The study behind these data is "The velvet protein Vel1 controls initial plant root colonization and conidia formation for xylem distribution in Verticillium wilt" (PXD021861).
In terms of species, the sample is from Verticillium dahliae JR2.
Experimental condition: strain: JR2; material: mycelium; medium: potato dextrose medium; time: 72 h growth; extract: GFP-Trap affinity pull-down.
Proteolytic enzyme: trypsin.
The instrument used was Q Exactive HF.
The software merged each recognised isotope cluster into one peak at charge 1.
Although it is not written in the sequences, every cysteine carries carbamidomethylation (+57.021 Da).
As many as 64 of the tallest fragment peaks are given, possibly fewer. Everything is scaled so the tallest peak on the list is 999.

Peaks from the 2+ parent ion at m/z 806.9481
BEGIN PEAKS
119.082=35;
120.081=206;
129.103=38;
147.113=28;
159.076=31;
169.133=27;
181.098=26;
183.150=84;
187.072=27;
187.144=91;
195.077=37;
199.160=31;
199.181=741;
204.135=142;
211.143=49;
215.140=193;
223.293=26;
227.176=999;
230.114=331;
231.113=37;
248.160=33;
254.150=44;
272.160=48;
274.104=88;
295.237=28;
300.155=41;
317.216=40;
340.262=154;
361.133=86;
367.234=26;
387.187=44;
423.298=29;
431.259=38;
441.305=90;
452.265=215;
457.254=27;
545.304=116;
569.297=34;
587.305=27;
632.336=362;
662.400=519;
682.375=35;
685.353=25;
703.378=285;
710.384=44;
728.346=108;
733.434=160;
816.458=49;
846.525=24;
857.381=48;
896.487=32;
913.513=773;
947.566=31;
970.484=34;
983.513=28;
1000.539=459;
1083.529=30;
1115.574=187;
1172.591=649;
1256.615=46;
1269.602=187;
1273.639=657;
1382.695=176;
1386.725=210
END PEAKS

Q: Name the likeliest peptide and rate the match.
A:
1) LLLTGDSPLASNNLGK, 0.99

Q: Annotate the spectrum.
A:
b2	227.176
y9	913.513
a2	199.181
y13	1273.639
y12	1172.591
y10	1000.539
y6	632.336
y7	703.378
y14	1386.725
LT internal	215.140
y11	1115.574
b3	340.262
y2	204.135
y5	545.304
LT-CO internal	187.144
b4	441.305
TGD internal	274.104
TGDS internal	361.133
PL-CO internal	183.150
PL internal	211.143
y8	816.458
LTG internal	272.160
y13-NH3	1256.615
LTGD internal	387.187
LTG-H2O internal	254.150
y3	317.216
y4	431.259
y1-H2O	129.103
b7-H2O	682.375
y9-NH3	896.487
TG internal	159.076
b4-H2O	423.298
y1	147.113
y10-NH3	983.513
y9++	457.254

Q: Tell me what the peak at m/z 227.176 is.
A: It is b2 at m/z 227.176: the first 2 residues (LL), charge 1+.

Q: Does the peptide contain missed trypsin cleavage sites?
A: No.

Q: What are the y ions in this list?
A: y1, y2, y3, y4, y5, y6, y7, y8, y9, y10, y11, y12, y13 and y14.

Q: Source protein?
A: D-lactate dehydratase (VDGE_08958, A0A444S5I1), residues 265 to 280 (other genes whose proteins hold it: 1).